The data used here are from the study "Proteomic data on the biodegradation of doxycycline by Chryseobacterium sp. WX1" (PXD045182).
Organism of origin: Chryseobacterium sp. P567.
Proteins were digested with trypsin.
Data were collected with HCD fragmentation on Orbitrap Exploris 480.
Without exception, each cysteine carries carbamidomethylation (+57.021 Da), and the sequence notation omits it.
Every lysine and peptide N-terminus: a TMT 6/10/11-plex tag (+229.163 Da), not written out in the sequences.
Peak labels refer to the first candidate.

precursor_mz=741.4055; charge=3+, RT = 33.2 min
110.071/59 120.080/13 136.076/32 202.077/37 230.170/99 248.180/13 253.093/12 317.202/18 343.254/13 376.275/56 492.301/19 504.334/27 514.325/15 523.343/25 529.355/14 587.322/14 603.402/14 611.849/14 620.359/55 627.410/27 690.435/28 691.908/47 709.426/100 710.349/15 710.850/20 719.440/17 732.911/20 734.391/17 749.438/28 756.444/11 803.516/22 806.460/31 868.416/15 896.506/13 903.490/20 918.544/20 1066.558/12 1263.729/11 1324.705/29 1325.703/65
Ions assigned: y1 at 376.275, y2 at 504.334, y3 at 603.402, y4 at 690.435, y5 at 803.516, y6 at 918.544, b2 at 492.301, b3 at 620.359, b5 at 903.490, b6 at 1066.558, b9^2 at 710.349, Imm-H at 110.071, Imm-Y at 136.076, whole tag at 230.170, b9^2+i at 710.850
Best match: YVQPWYTHDLSVQK
Match confidence: confident, 99%
Mods: only the fixed ones | Precursor mass error: +0.4 ppm | Share of listed intensity explained: 44% | Bonds covered: 10 of 13 | Precursor neutral mass: 2221.195 Da | Order taken from the database: Y1-V2, P4-W5, T7-H8